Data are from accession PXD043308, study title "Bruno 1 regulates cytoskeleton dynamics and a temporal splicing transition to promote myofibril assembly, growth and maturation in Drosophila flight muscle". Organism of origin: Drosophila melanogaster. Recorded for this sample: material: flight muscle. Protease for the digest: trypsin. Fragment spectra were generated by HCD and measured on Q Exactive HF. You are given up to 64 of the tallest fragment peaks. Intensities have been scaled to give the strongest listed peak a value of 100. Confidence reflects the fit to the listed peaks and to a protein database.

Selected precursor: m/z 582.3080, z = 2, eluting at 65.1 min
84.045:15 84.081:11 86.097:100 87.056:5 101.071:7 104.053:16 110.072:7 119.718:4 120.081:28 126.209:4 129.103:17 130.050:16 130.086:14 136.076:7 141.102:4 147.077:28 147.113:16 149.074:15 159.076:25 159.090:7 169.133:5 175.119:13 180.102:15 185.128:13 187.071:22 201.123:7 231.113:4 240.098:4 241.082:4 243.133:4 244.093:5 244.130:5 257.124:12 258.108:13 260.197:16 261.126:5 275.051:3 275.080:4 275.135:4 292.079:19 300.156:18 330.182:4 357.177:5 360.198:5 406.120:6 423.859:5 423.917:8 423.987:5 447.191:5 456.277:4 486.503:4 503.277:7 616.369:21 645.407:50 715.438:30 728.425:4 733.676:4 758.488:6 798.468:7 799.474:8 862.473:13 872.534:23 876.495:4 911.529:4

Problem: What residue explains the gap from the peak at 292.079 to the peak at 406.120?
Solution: Taking the difference yields 114.041, in agreement with asparagine (N), residue mass 114.043.

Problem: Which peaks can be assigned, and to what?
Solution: {"Imm-L/I": 86.097, "y5+": 645.407, "Imm-F": 120.081, "y7+": 872.534, "b2+": 292.079, "Imm-M": 104.053, "y1+": 175.119, "b3+": 406.120, "y6+": 758.488, "Imm-N": 87.056}

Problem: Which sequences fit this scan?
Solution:
- MC(+57.02)NLPFLIR [confident]
Looks chimeric with: DALM(+15.99)VLNELK [z=2] - y1+ 147.113, b2+ 187.071, y2+ 260.197, b3+ 300.156, b4+ 447.191, y5+ 616.369, y6+ 715.438, y7+ 862.473